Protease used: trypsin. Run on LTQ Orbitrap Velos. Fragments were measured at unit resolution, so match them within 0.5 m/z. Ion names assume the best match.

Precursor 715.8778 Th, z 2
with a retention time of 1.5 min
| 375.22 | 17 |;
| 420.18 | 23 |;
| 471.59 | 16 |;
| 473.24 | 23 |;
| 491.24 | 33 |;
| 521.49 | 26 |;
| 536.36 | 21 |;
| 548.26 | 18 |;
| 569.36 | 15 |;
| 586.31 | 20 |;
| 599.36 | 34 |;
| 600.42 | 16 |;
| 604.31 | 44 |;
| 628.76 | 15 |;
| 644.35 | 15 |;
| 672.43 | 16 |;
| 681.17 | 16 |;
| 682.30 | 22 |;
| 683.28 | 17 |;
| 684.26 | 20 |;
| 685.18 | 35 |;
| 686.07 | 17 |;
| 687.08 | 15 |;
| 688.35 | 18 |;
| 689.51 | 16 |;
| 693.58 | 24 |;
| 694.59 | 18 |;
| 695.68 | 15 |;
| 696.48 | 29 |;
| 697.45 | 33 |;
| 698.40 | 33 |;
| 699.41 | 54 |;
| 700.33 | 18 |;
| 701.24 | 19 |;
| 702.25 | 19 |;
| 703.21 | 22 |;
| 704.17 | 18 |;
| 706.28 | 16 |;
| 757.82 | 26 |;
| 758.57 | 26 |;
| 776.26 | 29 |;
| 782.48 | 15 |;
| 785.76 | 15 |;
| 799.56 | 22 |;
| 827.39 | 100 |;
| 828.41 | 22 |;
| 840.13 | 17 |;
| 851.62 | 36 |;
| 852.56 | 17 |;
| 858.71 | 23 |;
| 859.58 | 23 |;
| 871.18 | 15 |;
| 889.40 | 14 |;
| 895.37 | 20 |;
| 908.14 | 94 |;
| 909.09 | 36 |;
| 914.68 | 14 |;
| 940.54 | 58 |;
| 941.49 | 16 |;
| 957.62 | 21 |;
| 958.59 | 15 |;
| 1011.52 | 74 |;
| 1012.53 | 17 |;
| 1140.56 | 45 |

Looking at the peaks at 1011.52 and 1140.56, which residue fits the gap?
Difference 129.04, in line with glutamate (E) (residue mass 129.04).

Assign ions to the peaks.
m/z 420.18: b3+
m/z 473.24: b4-H2O+
m/z 491.24: b4+
m/z 536.36: y4+
m/z 586.31: b5-H2O+
m/z 604.31: b5+
m/z 644.35: y10++
m/z 699.41: y5+
m/z 700.33: y5+ isotope
m/z 827.39: y6+
m/z 828.41: y6+ isotope
m/z 895.37: b7+
m/z 940.54: y7+
m/z 941.49: y7+ isotope
m/z 1011.52: y8+
m/z 1012.53: y8+ isotope
m/z 1140.56: y9+

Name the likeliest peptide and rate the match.
(+42.01)-TFEAIQYYLLK (highly likely, 85%)

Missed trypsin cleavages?
Zero missed sites.

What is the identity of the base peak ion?
Peak m/z 827.39 -> y6+: the last 6 residues (QYYLLK), charge 1+.